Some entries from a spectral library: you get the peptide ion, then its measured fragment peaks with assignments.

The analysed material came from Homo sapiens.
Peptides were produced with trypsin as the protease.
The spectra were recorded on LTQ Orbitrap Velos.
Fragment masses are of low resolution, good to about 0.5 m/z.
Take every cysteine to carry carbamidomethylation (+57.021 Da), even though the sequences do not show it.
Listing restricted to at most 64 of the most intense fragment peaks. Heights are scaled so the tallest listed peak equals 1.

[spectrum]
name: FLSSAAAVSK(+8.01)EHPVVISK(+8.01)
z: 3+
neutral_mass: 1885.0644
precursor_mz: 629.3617
#m/z RA label
233.1 0.06 a2
242.1 0.01
261.2 0.04 b2
314.2 0.01
330.2 0.01
348.2 0.01
355.2 0.01
371.2 0.01
394.4 0.01
397.3 0.01
416.3 0.02
428.2 0.02
443.3 0.02
454.4 0.02 y4
464.3 0.02
470.4 0.02
479.4 0.03
496.4 0.03
514.4 0.03
515.5 0.03
528.5 0.03
536.8 0.07
542.9 0.08
554.0 0.05
584.7 0.08
610.4 0.11
611.4 0.18
615.0 0.13
616.7 0.09
617.6 0.13
619.5 0.64
620.4 0.27
690.7 0.08 y13^2
691.5 0.04
700.3 0.03
726.3 0.05
729.6 0.11 b8-H2O
764.6 0.09
765.5 0.04
770.0 0.13 y15^2
804.6 0.05
813.6 1.00 y16^2
814.5 0.06
828.5 0.04
829.6 0.04
869.8 0.04
870.5 0.02
875.6 0.03
926.5 0.02
927.4 0.02
928.5 0.01
943.4 0.01
957.4 0.01
958.4 0.01
1013.5 0.02
1014.5 0.02
1017.5 0.01
1028.5 0.01
1056.5 0.01
1057.6 0.01
Conf.: confident, 99%